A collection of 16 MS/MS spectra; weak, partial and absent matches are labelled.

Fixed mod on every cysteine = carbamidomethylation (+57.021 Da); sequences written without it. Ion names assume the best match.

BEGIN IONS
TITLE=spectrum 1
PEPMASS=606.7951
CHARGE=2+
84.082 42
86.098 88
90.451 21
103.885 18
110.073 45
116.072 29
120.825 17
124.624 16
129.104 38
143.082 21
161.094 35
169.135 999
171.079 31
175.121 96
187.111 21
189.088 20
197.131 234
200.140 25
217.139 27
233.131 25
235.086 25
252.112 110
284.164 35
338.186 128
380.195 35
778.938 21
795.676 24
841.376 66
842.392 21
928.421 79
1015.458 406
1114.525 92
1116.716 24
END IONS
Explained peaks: -
Rank 1: none found

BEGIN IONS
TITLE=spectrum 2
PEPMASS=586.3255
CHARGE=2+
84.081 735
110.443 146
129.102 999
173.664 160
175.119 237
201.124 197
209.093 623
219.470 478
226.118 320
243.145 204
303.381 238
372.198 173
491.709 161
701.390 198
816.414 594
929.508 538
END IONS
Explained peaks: -
Rank 1: not identified

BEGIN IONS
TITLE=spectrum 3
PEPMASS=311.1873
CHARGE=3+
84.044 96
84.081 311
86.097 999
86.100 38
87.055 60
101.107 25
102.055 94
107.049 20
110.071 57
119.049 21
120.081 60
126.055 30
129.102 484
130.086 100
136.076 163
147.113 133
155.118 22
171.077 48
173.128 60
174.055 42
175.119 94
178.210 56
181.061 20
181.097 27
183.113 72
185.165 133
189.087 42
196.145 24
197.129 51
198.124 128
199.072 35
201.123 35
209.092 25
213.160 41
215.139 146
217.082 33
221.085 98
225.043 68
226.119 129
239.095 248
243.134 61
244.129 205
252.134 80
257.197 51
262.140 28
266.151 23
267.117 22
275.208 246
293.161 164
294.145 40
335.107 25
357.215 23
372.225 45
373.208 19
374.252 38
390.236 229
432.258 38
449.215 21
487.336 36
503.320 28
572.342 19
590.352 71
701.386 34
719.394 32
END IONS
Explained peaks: y1 +K (147.113), y2 +K (275.208), y3 +N(+0.98) (390.236), y4 +L (503.320), y5 +S (590.352), y6 +E (719.394), b2 +VL (213.160), y1-H2O (129.102), y1-NH3 (130.086), y2-H2O (257.197), y3-H2O (372.225), y3-NH3 (373.208), y5-H2O (572.342), y6-H2O (701.386), a2 (185.165), int(LN(+0.98)K) (357.215), immonium E-H2O (84.044), immonium K-NH3 (84.081), immonium L/I (86.097), immonium K (101.107), immonium E (102.055)
Rank 1: VLESLN(+0.98)KK (secure, 99%)

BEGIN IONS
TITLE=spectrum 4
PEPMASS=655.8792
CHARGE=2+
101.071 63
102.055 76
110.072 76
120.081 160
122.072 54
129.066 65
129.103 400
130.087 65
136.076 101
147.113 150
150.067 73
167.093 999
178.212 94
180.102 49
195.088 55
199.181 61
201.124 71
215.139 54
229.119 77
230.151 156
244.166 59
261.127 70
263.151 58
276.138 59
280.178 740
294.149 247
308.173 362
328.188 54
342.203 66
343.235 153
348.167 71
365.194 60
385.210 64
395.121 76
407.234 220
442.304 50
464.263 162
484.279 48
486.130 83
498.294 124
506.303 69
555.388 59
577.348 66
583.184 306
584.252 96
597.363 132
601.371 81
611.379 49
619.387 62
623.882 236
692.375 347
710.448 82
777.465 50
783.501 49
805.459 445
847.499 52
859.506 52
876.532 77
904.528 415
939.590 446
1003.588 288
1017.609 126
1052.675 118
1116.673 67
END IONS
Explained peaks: -
Rank 1: none found

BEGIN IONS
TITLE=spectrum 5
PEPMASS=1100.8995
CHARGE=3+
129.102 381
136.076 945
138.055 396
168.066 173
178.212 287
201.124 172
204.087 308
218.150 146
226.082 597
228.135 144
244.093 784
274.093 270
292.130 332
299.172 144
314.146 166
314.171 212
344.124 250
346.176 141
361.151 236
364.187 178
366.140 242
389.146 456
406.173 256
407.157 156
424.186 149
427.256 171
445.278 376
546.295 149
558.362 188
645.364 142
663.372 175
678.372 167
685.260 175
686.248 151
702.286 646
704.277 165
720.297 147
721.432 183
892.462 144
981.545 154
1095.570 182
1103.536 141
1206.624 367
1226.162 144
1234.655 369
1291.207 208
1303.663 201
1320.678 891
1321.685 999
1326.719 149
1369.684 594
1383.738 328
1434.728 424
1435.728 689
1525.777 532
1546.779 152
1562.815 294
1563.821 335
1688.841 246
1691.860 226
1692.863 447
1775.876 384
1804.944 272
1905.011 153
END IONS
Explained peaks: y2 +AK (218.150), y4 +NL (445.278), y5 +I (558.362), y6 +Y (721.432), y10 (1095.570), y12 +PE (1321.685), y13 +N (1435.728), y14 +K (1563.821), y15 +E (1692.863), y17 +VI (1905.011), y22(2+) (1234.655), y23(2+) +I (1291.207), y24(2+) +A (1326.719), y25(2+) +N (1383.738), b2 +EN (244.093), b3 +Y (407.157), b6 +QNA (720.297), y1-H2O (129.102), y2-NH3 (201.124), y11-H2O (1206.624), y12-H2O (1303.663), y14-NH3 (1546.779), y22-NH3(2+) (1226.162), b2-H2O (226.082), b3-H2O (389.146), b6-H2O (702.286), int(IN) (228.135), int(YQ) (292.130), int(NAI) (299.172), int(QNA) (314.146), int(SLY-H2O) (346.176), int(SLY) (364.187), int(NYQ) (406.173), immonium Y (136.076)
Rank 1: ENYQNAISLYSLVIEKNPEN(+0.98)TSAYINLAK (favoured, 80%) or ENYQNAISLYSLVIEKN(+0.98)PENTSAYINLAK (outside chance, 10%)

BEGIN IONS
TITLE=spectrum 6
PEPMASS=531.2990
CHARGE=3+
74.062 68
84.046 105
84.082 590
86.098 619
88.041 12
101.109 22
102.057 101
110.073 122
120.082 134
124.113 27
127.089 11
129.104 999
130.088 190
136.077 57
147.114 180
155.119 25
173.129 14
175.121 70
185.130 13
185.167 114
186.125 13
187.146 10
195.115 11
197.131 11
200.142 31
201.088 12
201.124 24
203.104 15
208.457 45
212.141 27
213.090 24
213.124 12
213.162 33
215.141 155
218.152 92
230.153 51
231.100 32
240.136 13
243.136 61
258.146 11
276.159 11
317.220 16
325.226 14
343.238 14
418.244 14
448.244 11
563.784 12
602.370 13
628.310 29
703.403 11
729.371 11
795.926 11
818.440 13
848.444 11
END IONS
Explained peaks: -
Rank 1: no peptide assigned

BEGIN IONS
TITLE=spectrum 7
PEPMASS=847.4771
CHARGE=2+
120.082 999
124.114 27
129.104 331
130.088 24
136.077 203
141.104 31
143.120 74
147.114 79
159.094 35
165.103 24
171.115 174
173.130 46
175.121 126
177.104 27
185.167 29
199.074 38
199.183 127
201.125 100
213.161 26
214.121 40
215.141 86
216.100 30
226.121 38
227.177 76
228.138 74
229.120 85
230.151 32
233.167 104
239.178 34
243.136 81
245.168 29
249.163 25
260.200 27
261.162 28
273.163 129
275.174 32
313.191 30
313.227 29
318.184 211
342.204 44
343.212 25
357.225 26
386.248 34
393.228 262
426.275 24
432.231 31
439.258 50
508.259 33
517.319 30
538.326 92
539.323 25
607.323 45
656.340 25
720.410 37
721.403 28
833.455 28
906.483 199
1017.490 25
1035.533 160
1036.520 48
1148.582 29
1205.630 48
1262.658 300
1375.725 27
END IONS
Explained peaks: -
Rank 1: no reliable match

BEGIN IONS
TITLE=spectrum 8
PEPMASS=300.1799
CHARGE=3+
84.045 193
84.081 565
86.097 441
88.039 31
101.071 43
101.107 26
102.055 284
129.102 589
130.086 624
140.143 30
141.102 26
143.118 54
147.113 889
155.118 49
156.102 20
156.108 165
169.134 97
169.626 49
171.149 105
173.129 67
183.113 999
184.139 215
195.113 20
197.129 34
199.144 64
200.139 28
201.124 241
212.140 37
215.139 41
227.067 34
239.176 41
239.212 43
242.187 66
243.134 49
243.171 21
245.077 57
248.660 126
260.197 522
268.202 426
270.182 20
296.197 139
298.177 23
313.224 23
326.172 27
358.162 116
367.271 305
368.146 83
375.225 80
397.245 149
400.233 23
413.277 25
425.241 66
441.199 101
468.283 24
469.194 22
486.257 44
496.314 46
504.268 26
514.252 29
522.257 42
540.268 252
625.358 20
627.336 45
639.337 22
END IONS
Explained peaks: y1 +K (147.113), y2 +I (260.197), y3 +N(+0.98) (375.225), b2 +PV (197.129), b3 +V (296.197), b6 +LN(+0.98)N(+0.98) (639.337), y1-H2O (129.102), y1-NH3 (130.086), y2-H2O (242.187), y2-NH3 (243.171), a2 (169.134), a3 (268.202), immonium K-NH3 (84.081), immonium L/I (86.097), immonium K (101.107)
Rank 1: PVVLN(+0.98)N(+0.98)IK (secure, 99%)

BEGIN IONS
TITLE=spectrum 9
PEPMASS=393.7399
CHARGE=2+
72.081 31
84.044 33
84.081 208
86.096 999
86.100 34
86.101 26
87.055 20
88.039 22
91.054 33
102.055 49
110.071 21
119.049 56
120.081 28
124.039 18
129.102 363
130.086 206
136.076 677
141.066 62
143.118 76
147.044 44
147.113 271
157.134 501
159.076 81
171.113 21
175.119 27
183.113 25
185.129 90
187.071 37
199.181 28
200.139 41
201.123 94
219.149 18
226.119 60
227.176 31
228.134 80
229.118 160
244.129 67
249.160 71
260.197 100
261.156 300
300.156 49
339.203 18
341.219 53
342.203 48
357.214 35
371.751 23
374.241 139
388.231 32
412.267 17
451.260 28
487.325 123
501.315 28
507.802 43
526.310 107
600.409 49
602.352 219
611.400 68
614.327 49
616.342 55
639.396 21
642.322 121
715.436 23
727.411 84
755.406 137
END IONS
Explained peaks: y1 +K (147.113), y2 +N (261.156), y3 +L (374.241), y4 +I (487.325), y5 +N(+0.98) (602.352), y6 +I (715.436), b2 +AI (185.129), b3 +N(+0.98) (300.156), y1-H2O (129.102), y1-NH3 (130.086), y2-NH3 (244.129), y3-NH3 (357.214), a2 (157.134), int(IL-CO) (199.181), int(LN-CO) (200.139), int(IN(+0.98)-CO) (201.123), int(IL) (227.176), int(LN) (228.134), int(IN(+0.98)) (229.118), int(ILN) (341.219), int(IN(+0.98)I) (342.203), immonium K-NH3 (84.081), immonium L/I (86.096), immonium N (87.055)
Rank 1: AIN(+0.98)ILNK (secure, 99%)

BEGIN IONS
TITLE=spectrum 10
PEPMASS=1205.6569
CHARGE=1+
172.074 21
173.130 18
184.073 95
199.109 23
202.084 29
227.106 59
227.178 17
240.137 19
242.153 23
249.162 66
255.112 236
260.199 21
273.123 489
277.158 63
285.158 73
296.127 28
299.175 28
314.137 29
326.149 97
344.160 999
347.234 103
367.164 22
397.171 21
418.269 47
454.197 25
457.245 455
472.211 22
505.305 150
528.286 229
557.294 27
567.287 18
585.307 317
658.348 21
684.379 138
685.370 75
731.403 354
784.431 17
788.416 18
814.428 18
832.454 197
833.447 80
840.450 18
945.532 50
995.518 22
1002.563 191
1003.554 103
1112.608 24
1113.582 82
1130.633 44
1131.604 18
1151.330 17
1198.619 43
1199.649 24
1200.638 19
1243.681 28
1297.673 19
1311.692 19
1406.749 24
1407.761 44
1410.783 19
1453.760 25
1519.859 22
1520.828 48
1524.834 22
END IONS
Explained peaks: -
Rank 1: none found

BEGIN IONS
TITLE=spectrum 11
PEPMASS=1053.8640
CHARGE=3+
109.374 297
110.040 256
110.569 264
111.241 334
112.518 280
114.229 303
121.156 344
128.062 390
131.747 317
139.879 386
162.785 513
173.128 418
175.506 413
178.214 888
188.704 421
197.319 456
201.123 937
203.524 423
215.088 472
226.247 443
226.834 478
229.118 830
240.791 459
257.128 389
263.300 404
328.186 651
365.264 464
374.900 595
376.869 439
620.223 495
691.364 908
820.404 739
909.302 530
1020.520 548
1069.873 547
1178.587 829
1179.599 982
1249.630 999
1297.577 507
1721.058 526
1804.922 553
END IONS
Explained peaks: -
Rank 1: not identified

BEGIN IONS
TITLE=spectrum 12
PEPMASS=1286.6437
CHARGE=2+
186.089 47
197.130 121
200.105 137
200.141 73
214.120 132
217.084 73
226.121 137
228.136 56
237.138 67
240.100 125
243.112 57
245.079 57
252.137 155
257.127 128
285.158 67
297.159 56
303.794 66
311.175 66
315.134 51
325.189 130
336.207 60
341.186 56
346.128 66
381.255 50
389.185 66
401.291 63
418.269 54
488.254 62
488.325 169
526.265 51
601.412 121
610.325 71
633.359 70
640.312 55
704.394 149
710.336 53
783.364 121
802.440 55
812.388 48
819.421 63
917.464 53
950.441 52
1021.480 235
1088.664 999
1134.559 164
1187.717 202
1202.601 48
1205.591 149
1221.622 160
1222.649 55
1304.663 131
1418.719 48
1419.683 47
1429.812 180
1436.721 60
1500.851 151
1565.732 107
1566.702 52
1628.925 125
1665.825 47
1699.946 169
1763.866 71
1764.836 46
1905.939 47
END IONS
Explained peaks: -
Rank 1: no reliable match

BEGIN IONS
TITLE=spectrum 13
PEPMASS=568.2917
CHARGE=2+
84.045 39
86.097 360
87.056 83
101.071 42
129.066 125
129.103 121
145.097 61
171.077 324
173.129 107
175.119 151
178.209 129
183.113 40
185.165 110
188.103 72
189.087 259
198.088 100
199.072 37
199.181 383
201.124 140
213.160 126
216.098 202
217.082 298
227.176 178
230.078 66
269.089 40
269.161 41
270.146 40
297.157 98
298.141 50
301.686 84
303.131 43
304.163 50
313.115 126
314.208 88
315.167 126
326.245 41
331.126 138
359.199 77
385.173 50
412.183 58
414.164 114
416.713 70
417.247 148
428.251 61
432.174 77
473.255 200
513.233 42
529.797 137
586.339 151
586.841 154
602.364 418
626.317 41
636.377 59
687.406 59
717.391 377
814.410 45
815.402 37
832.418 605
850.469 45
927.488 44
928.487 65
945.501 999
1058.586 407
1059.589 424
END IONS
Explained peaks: y1 +R (175.119), y5 (602.364), y5(2+) (301.686), y6 +N(+0.98) (717.391), y6(2+) (359.199), y7 +D (832.418), y7(2+) (416.713), y8 +I (945.501), y8(2+) (473.255), y7-H2O (814.410), y8-H2O (927.488), int(SLN-H2O) (297.157), int(SLN) (315.167), int(SLNL) (428.251), immonium L/I (86.097), immonium N (87.056), y7-H2O 13C (815.402), y8-H2O 13C (928.487)
Rank 1: (+42.01)-FIDN(+0.98)SLNLR picked at isotope +1 (probable, 90%)

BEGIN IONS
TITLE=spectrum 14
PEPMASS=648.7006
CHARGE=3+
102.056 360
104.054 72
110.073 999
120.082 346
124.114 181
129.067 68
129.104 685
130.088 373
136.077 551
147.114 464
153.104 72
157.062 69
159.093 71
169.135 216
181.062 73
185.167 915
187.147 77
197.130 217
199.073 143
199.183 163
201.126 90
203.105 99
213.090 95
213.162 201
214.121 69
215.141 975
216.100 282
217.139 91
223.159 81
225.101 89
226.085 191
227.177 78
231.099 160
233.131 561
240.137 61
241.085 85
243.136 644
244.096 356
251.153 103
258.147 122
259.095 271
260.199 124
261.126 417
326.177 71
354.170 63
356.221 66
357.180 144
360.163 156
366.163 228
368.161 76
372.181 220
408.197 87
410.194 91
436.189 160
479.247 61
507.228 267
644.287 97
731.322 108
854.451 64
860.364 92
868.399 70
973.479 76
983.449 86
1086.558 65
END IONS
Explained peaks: y1 +K (147.114), y2 +I (260.199), y3(2+) +L (187.147), b2 +EI (243.136), b3 +I (356.221), b6 +DME (731.322), b7 +E (860.364), b8 +L (973.479), b9 +I (1086.558), y1-H2O (129.104), y1-NH3 (130.088), a1 (102.056), a2 (215.141), int(EEL-H2O) (354.170), int(IDM) (360.163), int(EEL) (372.181), immonium M (104.054)
Rank 1: EIIDMEELINKIELIK picked at isotope +1 (favoured, 65%) or EIIDMEELIN(+0.98)KIELIK (outside chance, 25%)

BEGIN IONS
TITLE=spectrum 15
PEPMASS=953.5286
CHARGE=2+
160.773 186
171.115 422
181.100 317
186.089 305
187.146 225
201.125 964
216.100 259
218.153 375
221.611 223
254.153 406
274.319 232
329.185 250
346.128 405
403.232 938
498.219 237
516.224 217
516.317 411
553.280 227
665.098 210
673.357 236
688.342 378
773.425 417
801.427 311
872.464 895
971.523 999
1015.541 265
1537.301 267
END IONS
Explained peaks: -
Rank 1: none found

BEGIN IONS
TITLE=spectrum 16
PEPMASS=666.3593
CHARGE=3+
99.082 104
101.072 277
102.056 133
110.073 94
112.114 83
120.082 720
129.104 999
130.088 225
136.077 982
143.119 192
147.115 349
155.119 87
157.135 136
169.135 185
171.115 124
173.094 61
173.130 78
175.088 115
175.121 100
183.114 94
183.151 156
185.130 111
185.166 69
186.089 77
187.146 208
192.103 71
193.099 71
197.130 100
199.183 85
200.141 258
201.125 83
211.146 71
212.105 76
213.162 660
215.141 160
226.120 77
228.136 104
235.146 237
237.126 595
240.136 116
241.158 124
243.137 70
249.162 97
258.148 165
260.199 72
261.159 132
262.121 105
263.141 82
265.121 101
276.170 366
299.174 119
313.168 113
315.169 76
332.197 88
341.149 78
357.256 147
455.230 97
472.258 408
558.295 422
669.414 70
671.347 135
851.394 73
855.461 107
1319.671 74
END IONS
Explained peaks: -
Rank 1: no peptide assigned

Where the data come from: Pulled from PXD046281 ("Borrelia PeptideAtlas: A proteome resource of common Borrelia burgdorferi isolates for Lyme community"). Source species: Borreliella burgdorferi.